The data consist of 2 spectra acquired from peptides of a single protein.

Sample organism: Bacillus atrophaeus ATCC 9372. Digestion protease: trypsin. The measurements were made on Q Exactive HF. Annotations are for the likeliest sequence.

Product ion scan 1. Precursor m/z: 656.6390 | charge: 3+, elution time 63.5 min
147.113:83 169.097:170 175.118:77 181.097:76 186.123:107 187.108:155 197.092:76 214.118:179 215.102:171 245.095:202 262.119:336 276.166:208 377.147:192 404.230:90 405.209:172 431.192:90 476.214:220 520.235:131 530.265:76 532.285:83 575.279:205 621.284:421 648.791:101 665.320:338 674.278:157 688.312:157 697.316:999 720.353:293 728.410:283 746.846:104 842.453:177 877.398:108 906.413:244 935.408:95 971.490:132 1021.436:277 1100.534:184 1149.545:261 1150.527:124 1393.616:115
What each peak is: 175.118 y(1), 276.166 y(2), 405.209 y(3), 520.235 y(4), 621.284 y(5), 720.353 y(6), 906.413 y(8), 1021.436 y(9), 1149.545 y(10), 648.791 y(11)++, 1393.616 y(12), 697.316 y(12)++, 746.846 y(13)++, 877.398 y(15)++, 215.102 b(2), 476.214 b(4), 575.279 b(5), 688.312 y(12)-H2O++, 197.092 b(2)-H2O, 665.320 b(12)-H2O++, 187.108 a(2), 245.095 int. PM[Oxidation], 262.119 int. FN, 377.147 int. DFN, 674.278 int. PM[Oxidation]KDGE
Interpretation: VDFNVPM[Oxidation]KDGEVTDETR - firm, 99%
Likely also present: VNEENPVQAWK/2 at m/z 657.33, with 147.113 y(1), 214.118 b(2), 404.230 y(3), 532.285 y(4), 728.410 y(6), 842.453 y(7), 971.490 y(8), 1100.534 y(9)

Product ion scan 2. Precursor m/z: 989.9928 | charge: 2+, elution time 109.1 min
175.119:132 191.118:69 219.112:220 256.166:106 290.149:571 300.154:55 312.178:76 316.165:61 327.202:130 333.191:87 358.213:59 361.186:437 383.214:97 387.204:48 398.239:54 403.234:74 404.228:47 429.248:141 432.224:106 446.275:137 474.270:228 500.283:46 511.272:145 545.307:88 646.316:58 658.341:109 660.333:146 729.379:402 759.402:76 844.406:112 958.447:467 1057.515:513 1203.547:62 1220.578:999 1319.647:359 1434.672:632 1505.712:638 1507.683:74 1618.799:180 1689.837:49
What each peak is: 175.119 y(1), 312.178 y(2), 383.214 y(3), 511.272 y(5), 658.341 y(6), 729.379 y(7), 844.406 y(8), 958.447 y(9), 1057.515 y(10), 1220.578 y(11), 1319.647 y(12), 1434.672 y(13), 1505.712 y(14), 1618.799 y(15), 1689.837 y(16), 219.112 b(2), 290.149 b(3), 361.186 b(4), 474.270 b(5), 545.307 b(6), 660.333 b(7), 759.402 b(8), 1203.547 y(11)-NH3, 191.118 a(2), 333.191 a(4), 446.275 a(5), 256.166 int. AAL, 300.154 int. LAD, 327.202 int. AALA, 403.234 int. FAAL
Interpretation: AFAALADVYVNDAFGAAHR - firm, 99%

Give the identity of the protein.
Phosphoglycerate kinase (pgk, A0ABM5M189).

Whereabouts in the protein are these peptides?
VDFNVPMKDGEVTDETR (20-36), AFAALADVYVNDAFGAAHR (133-151).

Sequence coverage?
9% of the sequence (36 out of 394 residues).